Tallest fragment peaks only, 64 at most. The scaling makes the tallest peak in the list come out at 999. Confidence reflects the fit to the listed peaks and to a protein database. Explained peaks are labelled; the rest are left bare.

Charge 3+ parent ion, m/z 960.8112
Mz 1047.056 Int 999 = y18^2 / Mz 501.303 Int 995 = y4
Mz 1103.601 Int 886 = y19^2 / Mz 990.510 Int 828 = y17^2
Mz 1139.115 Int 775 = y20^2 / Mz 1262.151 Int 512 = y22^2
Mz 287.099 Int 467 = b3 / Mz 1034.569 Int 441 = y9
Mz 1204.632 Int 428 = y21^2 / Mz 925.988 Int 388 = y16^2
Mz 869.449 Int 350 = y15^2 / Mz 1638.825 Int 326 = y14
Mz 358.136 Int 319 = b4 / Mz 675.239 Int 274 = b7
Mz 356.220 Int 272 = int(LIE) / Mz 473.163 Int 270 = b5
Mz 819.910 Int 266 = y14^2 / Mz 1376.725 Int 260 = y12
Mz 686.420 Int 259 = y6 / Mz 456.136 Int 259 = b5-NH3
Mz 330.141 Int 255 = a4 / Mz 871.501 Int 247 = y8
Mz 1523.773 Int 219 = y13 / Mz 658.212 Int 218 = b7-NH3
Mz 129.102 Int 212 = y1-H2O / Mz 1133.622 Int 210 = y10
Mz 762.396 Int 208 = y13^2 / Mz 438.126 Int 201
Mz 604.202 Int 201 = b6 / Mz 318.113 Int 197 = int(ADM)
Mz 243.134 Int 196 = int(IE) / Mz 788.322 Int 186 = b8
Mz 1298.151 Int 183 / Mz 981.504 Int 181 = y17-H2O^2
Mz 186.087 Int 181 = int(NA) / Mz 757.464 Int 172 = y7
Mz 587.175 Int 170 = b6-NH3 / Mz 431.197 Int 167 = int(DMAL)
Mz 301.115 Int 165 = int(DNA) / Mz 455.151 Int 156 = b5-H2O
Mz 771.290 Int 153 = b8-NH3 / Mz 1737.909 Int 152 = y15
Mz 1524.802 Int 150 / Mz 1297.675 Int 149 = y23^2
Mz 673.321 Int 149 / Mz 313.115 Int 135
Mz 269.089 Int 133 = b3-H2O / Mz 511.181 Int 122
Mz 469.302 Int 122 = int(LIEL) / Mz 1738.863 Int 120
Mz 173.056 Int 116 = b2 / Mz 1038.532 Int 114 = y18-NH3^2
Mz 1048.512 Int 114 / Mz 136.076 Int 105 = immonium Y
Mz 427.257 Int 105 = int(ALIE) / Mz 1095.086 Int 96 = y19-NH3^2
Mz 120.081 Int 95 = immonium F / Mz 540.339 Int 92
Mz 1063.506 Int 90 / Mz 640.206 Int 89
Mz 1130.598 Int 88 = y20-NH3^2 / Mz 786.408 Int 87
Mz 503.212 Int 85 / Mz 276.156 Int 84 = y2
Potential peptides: {"GDNADMALIELVDFNEVYNAGKPKEK": "high, 99%"}
Molecular formula: C126H198N32O43S; Precursor mass error: +3.7 ppm; Bond coverage: 20 of 25; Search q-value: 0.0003; Neutral mass: 2879.412 Da; Order taken from the database: G1-D2, N15-E16, G21-K22, P23-K24, E25-K26

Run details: Species in the dataset: Cellulophaga lytica and Pseudosulfitobacter pseudonitzschiae. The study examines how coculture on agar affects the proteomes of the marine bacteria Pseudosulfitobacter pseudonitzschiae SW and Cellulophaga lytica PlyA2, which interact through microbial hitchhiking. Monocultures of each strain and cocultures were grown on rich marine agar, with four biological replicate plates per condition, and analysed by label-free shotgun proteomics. Experimental condition: material: cells from agar colonies; medium: RMAR agar (1.2% agar). Proteins were subjected to digestion with trypsin. The spectra come from Orbitrap Exploris 480, and fragmentation was by HCD.